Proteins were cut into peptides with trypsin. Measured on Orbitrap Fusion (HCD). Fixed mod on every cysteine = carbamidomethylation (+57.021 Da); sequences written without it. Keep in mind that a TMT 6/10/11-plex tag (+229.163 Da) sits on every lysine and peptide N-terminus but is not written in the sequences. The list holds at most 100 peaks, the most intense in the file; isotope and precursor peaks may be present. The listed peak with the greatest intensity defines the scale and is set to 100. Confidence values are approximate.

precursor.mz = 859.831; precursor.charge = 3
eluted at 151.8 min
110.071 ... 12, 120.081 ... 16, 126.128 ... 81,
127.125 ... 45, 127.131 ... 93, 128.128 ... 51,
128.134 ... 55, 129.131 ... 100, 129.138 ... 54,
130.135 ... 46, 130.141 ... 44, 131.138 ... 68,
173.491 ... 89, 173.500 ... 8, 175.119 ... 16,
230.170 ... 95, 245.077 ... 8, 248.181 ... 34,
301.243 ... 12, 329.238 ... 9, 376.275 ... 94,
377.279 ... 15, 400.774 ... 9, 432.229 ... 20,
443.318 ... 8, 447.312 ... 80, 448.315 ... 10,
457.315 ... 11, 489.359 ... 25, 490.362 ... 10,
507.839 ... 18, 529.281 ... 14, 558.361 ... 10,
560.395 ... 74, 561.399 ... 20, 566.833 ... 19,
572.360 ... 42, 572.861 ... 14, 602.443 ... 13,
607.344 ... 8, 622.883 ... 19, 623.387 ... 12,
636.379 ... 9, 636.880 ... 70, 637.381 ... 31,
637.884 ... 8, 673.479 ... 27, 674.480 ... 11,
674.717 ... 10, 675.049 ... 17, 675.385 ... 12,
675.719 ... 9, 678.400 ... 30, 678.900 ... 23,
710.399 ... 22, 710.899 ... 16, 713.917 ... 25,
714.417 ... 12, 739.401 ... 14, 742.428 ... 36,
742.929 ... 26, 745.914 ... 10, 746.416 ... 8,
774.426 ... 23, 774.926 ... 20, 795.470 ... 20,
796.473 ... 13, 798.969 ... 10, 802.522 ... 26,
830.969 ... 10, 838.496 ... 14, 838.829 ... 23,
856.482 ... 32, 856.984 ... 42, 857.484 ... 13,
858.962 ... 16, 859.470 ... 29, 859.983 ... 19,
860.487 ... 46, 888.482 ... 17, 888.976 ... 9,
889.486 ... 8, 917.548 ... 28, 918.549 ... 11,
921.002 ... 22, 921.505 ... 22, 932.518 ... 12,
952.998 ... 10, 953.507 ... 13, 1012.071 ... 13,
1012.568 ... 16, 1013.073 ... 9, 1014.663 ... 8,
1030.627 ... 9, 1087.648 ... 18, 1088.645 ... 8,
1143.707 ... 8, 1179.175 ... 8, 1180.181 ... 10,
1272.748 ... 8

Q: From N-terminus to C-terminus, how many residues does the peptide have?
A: It has 17 residues.

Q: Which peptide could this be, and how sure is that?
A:
* VKNLTEEM(ox)AGLDEIIAK (99%)

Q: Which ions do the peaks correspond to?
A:
- 376.28: y1
- 447.31: y2
- 560.40: y3
- 673.48: y4
- 802.52: y5
- 917.55: y6
- 1030.63: y7
- 1087.65: y8
- 329.24: b1
- 400.77: b3²⁺
- 457.32: b4²⁺
- 1014.66: b5
- 507.84: b5²⁺
- 1143.71: b6
- 572.36: b6²⁺
- 1272.75: b7
- 636.88: b7²⁺
- 710.40: b8²⁺
- 745.91: b9²⁺
- 774.43: b10²⁺
- 830.97: b11²⁺
- 888.48: b12²⁺
- 953.00: b13²⁺
- 301.24: a1
- 838.50: p-CH4SO³⁺
- 245.08: internal DE
- 230.17: tag ion
- 126.13: tag reporter
- 127.13: tag reporter
- 127.13: tag reporter
- 128.13: tag reporter
- 128.13: tag reporter
- 129.13: tag reporter
- 129.14: tag reporter
- 130.14: tag reporter
- 130.14: tag reporter
- 131.14: tag reporter
- 377.28: y1 isotope
- 448.32: y2 isotope
- 561.40: y3 isotope
- 572.86: b6²⁺ isotope
- 637.38: b7²⁺ isotope
- 637.88: b7²⁺ 2nd isotope
- 674.48: y4 isotope
- 710.90: b8²⁺ isotope
- 746.42: b9²⁺ isotope
- 774.93: b10²⁺ isotope
- 838.83: p-CH4SO³⁺ isotope
- 888.98: b12²⁺ isotope
- 889.49: b12²⁺ 2nd isotope
- 918.55: y6 isotope
- 953.51: b13²⁺ isotope
- 1088.65: y8 isotope

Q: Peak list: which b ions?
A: b1, b3, b4, b5, b6, b7, b8, b9, b10, b11, b12 and b13.

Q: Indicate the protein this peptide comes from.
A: Myosin-7 (MYH7, P79293), residues 975 to 991; number of other genes with the same peptide: 22.